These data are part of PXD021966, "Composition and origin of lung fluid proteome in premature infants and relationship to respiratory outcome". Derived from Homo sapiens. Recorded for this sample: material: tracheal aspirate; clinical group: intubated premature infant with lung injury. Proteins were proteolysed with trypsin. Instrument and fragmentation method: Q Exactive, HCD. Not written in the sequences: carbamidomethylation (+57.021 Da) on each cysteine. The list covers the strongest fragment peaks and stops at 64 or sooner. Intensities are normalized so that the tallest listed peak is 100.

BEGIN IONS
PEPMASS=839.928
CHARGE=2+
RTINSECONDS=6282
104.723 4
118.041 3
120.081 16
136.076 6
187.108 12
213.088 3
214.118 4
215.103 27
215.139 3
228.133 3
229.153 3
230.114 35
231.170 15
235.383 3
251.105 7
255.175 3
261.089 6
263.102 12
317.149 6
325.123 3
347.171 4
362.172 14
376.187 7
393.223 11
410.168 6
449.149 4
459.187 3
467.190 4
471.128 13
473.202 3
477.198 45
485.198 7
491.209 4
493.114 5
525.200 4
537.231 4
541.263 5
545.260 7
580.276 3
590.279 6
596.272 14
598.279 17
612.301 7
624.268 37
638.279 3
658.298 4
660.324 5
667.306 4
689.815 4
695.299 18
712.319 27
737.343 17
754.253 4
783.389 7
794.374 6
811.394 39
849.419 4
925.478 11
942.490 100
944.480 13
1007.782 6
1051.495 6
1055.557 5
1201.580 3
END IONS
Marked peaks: 942.490 y9, 477.198 b4, 624.268 b5, 215.103 b2, 598.279 int. PGSDQL, 737.343 b6, 120.081 F immonium, 231.170 y2, 362.172 b3, 596.272 a5, 187.108 a2, 263.102 int. FD, 485.198 int. PGSDQ, 376.187 int. DFI, 410.168 int. FDF, 214.118 int. NV, 459.187 b4-H2O, 228.133 int. LN
Best candidate: DVFDFIPGSDQLNVI
Estimated probability: 65%
Measured neutral mass: 1677.841 Da